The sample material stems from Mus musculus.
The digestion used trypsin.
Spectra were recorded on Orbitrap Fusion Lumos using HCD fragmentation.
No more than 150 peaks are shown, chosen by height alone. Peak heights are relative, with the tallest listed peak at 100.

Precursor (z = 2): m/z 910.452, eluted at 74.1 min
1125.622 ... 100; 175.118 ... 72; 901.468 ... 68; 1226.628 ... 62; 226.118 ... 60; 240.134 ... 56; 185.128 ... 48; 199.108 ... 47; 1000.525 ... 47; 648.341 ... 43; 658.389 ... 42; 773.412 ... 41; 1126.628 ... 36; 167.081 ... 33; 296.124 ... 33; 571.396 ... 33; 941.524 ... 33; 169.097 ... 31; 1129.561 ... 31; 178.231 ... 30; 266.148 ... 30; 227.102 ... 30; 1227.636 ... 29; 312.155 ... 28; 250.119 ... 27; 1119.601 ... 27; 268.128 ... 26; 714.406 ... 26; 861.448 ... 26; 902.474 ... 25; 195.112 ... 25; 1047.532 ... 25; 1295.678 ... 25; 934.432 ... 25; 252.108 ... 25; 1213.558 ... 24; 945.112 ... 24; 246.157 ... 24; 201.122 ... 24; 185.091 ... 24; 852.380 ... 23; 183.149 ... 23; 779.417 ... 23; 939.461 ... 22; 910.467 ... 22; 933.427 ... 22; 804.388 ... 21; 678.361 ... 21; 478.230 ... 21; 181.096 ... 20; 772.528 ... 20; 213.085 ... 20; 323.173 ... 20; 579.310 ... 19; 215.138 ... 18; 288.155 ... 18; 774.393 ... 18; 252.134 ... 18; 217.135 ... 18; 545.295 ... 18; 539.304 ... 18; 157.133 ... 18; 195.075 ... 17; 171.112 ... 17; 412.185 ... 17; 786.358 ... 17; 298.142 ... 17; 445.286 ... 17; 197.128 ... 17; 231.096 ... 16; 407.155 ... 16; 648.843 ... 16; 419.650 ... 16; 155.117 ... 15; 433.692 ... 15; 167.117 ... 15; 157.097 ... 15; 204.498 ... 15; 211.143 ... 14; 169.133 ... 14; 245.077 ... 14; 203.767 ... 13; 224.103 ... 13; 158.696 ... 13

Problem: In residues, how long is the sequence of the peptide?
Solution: 15 residues in total.

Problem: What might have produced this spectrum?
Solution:
1. LALES(ph)PEVQDLQLER 90%

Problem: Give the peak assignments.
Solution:
- y1, 175.118
- y4, 545.295
- y5, 658.389
- y6, 773.412
- y7, 901.468
- y8, 1000.525
- y9, 1129.561
- y10, 1226.628
- b2, 185.128
- y11-98^2, 648.341
- b2-18, 167.117
- a2, 157.133
- parent-98^2, 861.448
- y11-98^2 isotope, 648.843
- y7 isotope, 902.474
- y10 isotope, 1227.636

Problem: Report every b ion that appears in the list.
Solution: b2.